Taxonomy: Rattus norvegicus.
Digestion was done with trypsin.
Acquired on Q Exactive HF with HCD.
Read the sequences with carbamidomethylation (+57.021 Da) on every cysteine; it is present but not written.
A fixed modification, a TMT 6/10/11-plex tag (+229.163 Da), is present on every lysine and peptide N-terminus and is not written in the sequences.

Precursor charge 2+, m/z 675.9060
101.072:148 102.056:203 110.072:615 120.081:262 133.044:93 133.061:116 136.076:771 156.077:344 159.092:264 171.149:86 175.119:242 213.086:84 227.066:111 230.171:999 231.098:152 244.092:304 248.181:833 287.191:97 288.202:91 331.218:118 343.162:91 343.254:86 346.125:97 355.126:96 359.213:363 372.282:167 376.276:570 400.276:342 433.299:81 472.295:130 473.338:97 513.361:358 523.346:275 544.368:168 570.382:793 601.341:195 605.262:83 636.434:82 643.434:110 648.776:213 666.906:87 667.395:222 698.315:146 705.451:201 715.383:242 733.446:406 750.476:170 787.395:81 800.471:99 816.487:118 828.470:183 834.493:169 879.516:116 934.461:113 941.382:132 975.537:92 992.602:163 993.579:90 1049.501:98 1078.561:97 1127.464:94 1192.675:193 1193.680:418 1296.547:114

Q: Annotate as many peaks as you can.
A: {"Imm-E": 102.056, "Imm-F": 120.081, "intact tag": 230.171, "a1": 331.218, "b1": 359.213, "y1": 376.276, "b2": 472.295, "y2": 523.346, "b3": 601.341, "y3": 636.434, "precursor-H2O++": 666.906, "precursor-NH3++": 667.395, "b4": 715.383, "y4-NH3": 733.446, "y4": 750.476, "a5": 800.471, "b5": 828.470, "y5": 879.516, "b6": 975.537, "y6": 992.602}

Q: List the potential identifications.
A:
- ELENIFK (confidence 99%)

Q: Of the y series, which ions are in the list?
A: y1, y2, y3, y4, y5 and y6.

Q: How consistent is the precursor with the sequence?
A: The theoretical value, m/z 675.9053, yields a relative error of +1.0 ppm.

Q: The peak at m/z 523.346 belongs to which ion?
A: m/z 523.346 = y2; the last 2 residues (FK), charge 1+.

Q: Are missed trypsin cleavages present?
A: Zero missed sites.